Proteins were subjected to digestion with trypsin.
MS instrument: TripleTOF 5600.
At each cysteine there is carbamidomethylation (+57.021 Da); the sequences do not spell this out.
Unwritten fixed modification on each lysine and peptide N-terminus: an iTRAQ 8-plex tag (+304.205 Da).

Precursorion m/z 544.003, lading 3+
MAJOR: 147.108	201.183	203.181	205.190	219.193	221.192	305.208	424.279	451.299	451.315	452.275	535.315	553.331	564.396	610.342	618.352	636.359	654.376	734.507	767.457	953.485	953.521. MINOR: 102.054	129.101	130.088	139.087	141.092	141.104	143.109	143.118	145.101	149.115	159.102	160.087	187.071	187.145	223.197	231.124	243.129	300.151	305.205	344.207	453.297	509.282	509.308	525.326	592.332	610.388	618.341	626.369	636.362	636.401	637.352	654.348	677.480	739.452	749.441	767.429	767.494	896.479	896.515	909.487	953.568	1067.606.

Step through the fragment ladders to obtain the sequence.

The precursor at m/z 544.003, charge 3+, has a neutral mass of 1628.987 Da.

Take water plus a proton (19.018) as the start and read the y series from the C-terminus:
y1 451.315: +432.297 = K(+304.21)
y2 564.396: +113.081 = L/I
y3 677.480: +113.084 = L/I
y4 734.507: +57.027 = G
MH+ minus the last y ion: 895.49 = a stretch that the mass alone does not identify

b series, reading in from the N-terminus, initial value a proton (1.007):
b1 452.275: +451.268 = F with the terminal +304.21
b2 553.331: +101.056 = T
b3 654.376: +101.045 = T
b4 767.457: +113.081 = L/I
b5 896.515: +129.058 = E
b6 953.521: +57.006 = G
MH+ - H2O - last b ion: 658.46 = a stretch that the mass alone does not identify

For the matched peptide, FTTLEGLLK, the calculated mass is 1628.996 Da. Telling L from I takes more than these masses.

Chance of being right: 99%
Fragment annotation:
mz,ion
451.315,y1
564.396,y2
677.480,y3
734.507,y4
452.275,b1
553.331,b2
654.376,b3
767.457,b4
896.515,b5
953.521,b6
535.315,b2-H2O
636.362,b3-H2O
749.441,b4-H2O
424.279,a1
525.326,a2
187.071,internal EG
300.151,internal LEG
102.054,E immonium